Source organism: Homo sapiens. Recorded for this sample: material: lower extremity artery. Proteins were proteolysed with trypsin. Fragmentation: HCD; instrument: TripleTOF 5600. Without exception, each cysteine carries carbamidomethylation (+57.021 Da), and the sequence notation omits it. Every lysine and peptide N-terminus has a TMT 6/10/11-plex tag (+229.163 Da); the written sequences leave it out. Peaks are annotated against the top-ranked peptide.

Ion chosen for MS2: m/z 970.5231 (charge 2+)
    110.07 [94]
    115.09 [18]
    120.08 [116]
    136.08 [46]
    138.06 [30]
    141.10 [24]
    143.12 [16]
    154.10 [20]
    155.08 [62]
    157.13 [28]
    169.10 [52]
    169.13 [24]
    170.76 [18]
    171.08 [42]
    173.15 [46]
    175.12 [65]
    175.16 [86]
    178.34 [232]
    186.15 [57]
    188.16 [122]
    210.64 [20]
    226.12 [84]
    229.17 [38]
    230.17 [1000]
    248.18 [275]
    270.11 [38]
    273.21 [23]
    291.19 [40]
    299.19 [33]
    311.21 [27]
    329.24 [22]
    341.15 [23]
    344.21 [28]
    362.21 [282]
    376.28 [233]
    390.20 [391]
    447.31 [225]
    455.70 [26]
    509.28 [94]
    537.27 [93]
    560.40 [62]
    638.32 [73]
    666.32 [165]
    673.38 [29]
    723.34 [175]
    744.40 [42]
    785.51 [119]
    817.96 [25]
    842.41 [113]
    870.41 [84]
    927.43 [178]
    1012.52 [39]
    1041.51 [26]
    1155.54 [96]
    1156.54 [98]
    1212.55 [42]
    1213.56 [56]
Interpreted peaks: 376.28 y1 +K, 447.31 y2 +A, 560.40 y3 +I, 785.51 y6 +GPA, 390.20 b1 +C, 537.27 b2 +F, 666.32 b3 +E, 723.34 b4 +G, 870.41 b5 +F, 927.43 b6 +G, 1155.54 b8 +ID, 362.21 a1, 509.28 a2, 638.32 a3, 842.41 a5, 141.10 internal PA-CO, 155.08 internal GP, 169.10 internal PA, 226.12 internal GPA, 270.11 internal DGP, 341.15 internal DGPA, 120.08 immonium F, 230.17 intact tag, 1156.54 b8 M+1
Best candidate: CFEGFGIDGPAIAK
Confidence in the match: 0.99
Also possible: none
Mods: only the fixed ones
Elemental formula: C83[13C]8H140N18[15N]2O24S
Mass error: +1.9 ppm
Bonds covered: 10 of 13
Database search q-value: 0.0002